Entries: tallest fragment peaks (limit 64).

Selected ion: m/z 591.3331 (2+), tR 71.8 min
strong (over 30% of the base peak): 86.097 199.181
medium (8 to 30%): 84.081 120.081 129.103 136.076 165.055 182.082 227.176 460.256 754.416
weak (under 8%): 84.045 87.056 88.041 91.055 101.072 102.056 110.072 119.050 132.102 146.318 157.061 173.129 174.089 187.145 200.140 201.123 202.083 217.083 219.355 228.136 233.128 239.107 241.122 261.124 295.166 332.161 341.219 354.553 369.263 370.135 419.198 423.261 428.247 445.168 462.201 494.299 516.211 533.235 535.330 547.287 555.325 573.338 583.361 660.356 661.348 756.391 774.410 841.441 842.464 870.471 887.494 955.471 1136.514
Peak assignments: 182.082 y1 +Y; 295.166 y2 +L; 423.261 y3 +K; 494.299 y4 +A; 754.416 y6 +PY; 841.441 y7 +S; 227.176 b2 +IL; 341.219 b3 +N; 428.247 b4 +S; 887.494 b8; 870.471 b8-17; 199.181 a2; 174.089 int. NS-28; 200.140 int. AK; 202.083 int. NS; 228.136 int. LN; 233.128 int. PY-28; 261.124 int. PY; 332.161 int. PYA; 460.256 int. PYAK; 462.201 int. NSPY; 573.338 int. PYAKL; 84.081 K-17 immonium; 86.097 L/I immonium; 87.056 N immonium; 136.076 Y immonium
Sequence: ILNSPYAKLY (prob. 99%)
Modified residues: none
Formula: C57H88N12O15
Precursor mass error: +2.1 ppm
Matched intensity: 71%
Bonds covered: 7 of 9
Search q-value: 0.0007
Order taken from the database: P5-Y6

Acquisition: Taxonomy: Homo sapiens. Recorded for this sample: extract: MHC class I immunoprecipitated peptides. No protease was used to prepare these peptides. Mass spectrometer: orbitrap.